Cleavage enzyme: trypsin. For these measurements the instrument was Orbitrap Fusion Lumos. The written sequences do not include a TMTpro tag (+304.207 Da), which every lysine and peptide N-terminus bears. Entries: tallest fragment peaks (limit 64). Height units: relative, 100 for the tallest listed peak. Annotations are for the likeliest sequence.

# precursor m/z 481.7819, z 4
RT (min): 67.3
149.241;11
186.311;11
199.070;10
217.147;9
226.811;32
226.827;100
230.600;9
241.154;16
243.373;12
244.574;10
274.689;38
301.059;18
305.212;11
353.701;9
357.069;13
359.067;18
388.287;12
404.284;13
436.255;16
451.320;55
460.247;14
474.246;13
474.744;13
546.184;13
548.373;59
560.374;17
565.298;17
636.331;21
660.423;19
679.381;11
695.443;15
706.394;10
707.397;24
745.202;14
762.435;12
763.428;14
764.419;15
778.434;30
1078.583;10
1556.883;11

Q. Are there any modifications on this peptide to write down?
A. No reportable modification.

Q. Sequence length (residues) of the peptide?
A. Length: 12 residues.

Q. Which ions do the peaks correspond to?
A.
274.689 y2++
305.212 whole tag
436.255 b1+
451.320 y1+
548.373 y2+
565.298 b2+
636.331 b3+
1078.583 b7+

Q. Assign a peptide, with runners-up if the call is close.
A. MEAETVIVQAPK
Match probability: 99%

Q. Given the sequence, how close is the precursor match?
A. Theory gives m/z 481.7822; the error is then -0.6 ppm.

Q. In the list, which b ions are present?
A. b1, b2, b3 and b7.

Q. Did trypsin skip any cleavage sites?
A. Missed cleavages: none.

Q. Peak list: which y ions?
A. y1 and y2.